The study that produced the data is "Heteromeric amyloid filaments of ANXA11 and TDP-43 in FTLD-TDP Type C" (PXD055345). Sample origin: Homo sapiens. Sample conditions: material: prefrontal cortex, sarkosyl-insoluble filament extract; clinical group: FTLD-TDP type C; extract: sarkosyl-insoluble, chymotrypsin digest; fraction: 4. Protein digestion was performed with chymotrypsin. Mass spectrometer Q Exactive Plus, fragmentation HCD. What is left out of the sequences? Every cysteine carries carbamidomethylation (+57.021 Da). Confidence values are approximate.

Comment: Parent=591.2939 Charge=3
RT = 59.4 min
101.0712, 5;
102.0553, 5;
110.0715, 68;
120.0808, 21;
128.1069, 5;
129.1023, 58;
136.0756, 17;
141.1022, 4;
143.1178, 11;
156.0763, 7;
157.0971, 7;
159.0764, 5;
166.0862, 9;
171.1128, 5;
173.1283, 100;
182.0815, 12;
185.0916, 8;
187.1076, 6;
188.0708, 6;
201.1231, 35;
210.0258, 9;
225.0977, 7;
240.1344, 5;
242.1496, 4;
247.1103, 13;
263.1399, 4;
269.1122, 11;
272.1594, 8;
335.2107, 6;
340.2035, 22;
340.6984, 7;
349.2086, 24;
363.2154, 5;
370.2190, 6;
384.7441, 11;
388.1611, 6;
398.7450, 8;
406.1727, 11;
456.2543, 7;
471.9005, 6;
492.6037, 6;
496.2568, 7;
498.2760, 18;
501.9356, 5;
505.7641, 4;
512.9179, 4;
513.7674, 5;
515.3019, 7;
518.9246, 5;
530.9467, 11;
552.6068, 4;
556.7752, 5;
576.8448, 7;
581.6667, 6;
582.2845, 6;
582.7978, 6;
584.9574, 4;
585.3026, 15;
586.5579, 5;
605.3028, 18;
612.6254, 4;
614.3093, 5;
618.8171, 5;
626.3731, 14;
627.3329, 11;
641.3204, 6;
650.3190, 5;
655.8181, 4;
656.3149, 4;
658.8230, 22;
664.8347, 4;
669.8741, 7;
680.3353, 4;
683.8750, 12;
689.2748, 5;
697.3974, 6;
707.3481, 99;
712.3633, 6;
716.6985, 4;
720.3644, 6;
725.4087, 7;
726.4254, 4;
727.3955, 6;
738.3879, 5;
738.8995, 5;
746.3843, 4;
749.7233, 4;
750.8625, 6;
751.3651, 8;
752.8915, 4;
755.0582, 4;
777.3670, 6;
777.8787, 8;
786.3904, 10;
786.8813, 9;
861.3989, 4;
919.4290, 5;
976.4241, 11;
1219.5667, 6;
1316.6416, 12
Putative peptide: SIASPPSYEN[Deamidated]VRHKW
Probability: 80%
Precursor neutral mass: 1770.860 Da
Assigned peaks: 725.4087 is y5; 363.2154 is y5++; 1219.5667 is y9; 1316.6416 is y10; 658.8230 is y10++; 707.3481 is y11++; 750.8625 is y12++; 786.3904 is y13++; 201.1231 is b2; 272.1594 is b3; 456.2543 is b5; 650.3190 is y10-NH3++; 777.3670 is y13-H2O++; 777.8787 is y13-NH3++; 173.1283 is a2; 585.3026 is precursor-H2O+++; 157.0971 is SP-CO internal; 159.0764 is AS internal; 185.0916 is SP internal; 689.2748 is PPSYEN[Deamidated] internal; 102.0553 is immonium E; 110.0715 is immonium H; 136.0756 is immonium Y; 751.3651 is y12++ iso1